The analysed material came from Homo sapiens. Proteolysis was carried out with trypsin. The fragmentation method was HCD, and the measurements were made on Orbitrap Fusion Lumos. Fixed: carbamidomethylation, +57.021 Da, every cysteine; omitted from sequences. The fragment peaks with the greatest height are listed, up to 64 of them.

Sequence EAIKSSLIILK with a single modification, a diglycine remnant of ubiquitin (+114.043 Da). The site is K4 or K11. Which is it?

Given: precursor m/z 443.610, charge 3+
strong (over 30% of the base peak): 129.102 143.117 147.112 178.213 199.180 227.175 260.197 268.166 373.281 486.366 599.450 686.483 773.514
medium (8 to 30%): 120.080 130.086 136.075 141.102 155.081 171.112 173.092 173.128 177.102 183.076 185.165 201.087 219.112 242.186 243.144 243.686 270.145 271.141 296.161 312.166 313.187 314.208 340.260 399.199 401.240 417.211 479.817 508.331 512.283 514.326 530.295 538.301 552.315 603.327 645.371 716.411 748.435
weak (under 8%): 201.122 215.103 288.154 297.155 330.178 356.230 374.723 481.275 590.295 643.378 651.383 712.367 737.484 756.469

ion(s): y2 at 260.197, y3 at 373.281 and y4 at 486.366 | fits: K4 | does not fit: K11. The position is K4, as in EAIK(gg)SSLIILK.

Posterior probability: 99%
Fragment annotation: 260.197 -> y2; 486.366 -> y4; 373.281 -> y3; 147.112 -> y1; 227.175 -> internal-LI; 199.180 -> internal-LI-CO; 129.102 -> y1-H2O; 773.514 -> y7; 599.450 -> y5; 686.483 -> y6; 296.161 -> b3-H2O; 130.086 -> y1-NH3; 538.301 -> b4-H2O; 173.092 -> a2; 401.240 -> internal-SSLI; 340.260 -> internal-LII; 201.087 -> b2; 530.295 -> internal-IK(gg)SS; 183.076 -> b2-H2O; 242.186 -> y2-H2O; 173.128 -> internal-SL-CO; 314.208 -> internal-SLI; 508.331 -> y8^2+; 270.145 -> b4-NH3^2+; 417.211 -> internal-K(gg)SS; 312.166 -> internal-K(gg)S-H2O; 243.686 -> y4^2+; 399.199 -> internal-K(gg)SS-H2O; 330.178 -> internal-K(gg)S; 201.122 -> internal-SL; 356.230 -> internal-IK(gg); 712.367 -> b6-H2O; 288.154 -> internal-SSL